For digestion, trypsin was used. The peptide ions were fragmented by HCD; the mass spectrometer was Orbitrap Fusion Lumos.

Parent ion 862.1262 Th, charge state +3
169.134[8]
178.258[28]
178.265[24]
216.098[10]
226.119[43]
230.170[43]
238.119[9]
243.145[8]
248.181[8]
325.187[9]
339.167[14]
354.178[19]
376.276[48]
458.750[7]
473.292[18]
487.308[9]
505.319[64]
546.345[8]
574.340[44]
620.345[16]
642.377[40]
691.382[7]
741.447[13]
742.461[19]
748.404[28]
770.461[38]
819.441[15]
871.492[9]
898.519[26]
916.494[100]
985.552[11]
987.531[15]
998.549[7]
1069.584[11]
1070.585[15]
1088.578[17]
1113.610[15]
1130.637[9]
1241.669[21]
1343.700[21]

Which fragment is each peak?
y1 376.28 | y2 505.32 | y3 620.35 | y4 691.38 | y5 748.40 | y6 819.44 | y7 916.49 | y7++ 458.75 | y8 987.53 | y9 1088.58 | y12 1343.70 | b2 473.29 | b3 574.34 | b5 770.46 | b6 898.52 | b7 985.55 | b8 1113.61 | b9 1241.67 | y2-H2O 487.31 | a3 546.35 | a5 742.46 | internal QS 216.10 | internal QP 226.12 | internal PVQ 325.19 | internal QQP 354.18 | whole tag 230.17

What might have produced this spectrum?
* DK(+229.16)TPVQSQQPSATAPAGADEK(+229.16)	confident, 99%

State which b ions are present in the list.
b2, b3, b5, b6, b7, b8 and b9.